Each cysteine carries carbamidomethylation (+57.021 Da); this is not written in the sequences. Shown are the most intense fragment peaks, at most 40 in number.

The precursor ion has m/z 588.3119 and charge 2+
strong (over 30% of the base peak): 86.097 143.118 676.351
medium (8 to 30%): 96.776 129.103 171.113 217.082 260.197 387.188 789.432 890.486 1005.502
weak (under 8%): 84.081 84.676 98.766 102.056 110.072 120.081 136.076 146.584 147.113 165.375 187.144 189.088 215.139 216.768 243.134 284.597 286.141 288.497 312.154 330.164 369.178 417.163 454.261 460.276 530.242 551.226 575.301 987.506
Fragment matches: 147.113 [y1 +K], 260.197 [y2 +I], 460.276 [y4 +AE], 575.301 [y5 +D], 676.351 [y6 +T], 789.432 [y7 +I], 890.486 [y8 +T], 1005.502 [y9 +D], 171.113 [b2 +GI], 286.141 [b3 +D], 387.188 [b4 +T], 129.103 [y1-H2O], 330.164 [y6-NH3²⁺], 987.506 [y9-H2O], 369.178 [b4-H2O], 143.118 [a2], 187.144 [TI-CO internal], 189.088 [DT-CO internal], 215.139 [TI internal], 217.082 [DT internal], 243.134 [EI internal], 417.163 [TDAE internal], 84.081 [imm K-NH3], 86.097 [imm L/I], 102.056 [imm E]
Proposed peptide: GIDTITDAEIK
Confidence: confident, 99%
Formula: C50H86N12O20
Monoisotopic mass: 1174.6081 Da
Error: +0.9 ppm
Bond coverage: 8 of 10
Measured neutral mass: 1174.609 Da
Stretches of unproven order: G1-I2, A8-E9

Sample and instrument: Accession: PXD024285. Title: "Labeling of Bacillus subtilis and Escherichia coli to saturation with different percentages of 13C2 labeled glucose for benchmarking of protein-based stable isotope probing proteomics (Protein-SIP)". The study covers Escherichia coli and Bacillus subtilis subsp. subtilis 6051-HGW. Recorded for this sample: strain: ATCC 6051; material: cells; medium: Bacillus minimal medium with glucose; treatment: glucose-2-13C labeling; dose: 0% 13C2 glucose (natural abundance). enzyme=trypsin. For these measurements the instrument was Q Exactive Plus and fragmentation was done by HCD.